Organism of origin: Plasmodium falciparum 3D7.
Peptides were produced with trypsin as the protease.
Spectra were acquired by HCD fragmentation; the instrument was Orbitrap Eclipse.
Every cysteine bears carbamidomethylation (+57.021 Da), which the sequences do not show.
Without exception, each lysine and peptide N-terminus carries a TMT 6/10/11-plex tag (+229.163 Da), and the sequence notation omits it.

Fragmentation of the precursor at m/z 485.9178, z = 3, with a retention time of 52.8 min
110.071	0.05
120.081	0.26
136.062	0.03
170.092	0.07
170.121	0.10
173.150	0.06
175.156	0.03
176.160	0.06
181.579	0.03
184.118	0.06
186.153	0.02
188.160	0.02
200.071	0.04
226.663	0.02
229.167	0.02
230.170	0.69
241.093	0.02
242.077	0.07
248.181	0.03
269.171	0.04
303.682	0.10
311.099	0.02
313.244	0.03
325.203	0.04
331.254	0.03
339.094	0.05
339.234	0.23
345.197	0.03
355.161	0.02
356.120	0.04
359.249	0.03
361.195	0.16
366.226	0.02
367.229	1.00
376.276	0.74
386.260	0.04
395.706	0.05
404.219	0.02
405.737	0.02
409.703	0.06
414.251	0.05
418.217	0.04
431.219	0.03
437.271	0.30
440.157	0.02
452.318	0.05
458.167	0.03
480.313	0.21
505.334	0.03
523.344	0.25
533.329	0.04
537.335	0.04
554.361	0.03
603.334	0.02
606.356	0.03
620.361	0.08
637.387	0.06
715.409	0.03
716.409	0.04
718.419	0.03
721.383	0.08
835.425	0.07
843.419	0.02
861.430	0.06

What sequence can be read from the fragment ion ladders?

The uncharged mass of the precursor at m/z 485.9178 (3+) is 1454.732 Da.

The y series goes from the C-terminus, and its starting value is water plus a proton (19.018):
y1 376.276: +357.258 = K(+229.16)
y2 523.344: +147.068 = F
y3 637.387: +114.043 = N
The last y ion falls 818.35 short of MH+, which corresponds to an unresolved gap

The b series is read from the N-terminus and starts from a proton (1.007):
b1 367.229: +366.222 = H with the terminal +229.16
b2 480.313: +113.084 = L/I
b3 537.335: +57.022 = G

Joining the ladders at b 537.335 and y 637.387: 282.02 = an unresolved gap

Reading, N- to C-terminus: HLG[282.02 Da]NFK (unresolved stretches are given as masses). Mass does not tell L from I, so L stands for either.

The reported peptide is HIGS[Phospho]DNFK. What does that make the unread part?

- S[Phospho]D: calculated 282.025, observed 282.02
The peptide's calculated mass is 1454.732 Da.

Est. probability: 99%
Fragment ions: {"376.276": "y1", "523.344": "y2", "637.387": "y3", "367.229": "b1", "184.118": "b1(2+)", "480.313": "b2", "537.335": "b3", "269.171": "b3(2+)", "359.249": "y1-NH3", "505.334": "y2-H2O", "620.361": "y3-NH3", "606.356": "b4-H3PO4", "303.682": "b4-H3PO4(2+)", "721.383": "b5-H3PO4", "361.195": "b5-H3PO4(2+)", "835.425": "b6-H3PO4", "418.217": "b6-H3PO4(2+)", "339.234": "a1", "452.318": "a2", "110.071": "imm. H", "120.081": "imm. F", "230.170": "intact tag"}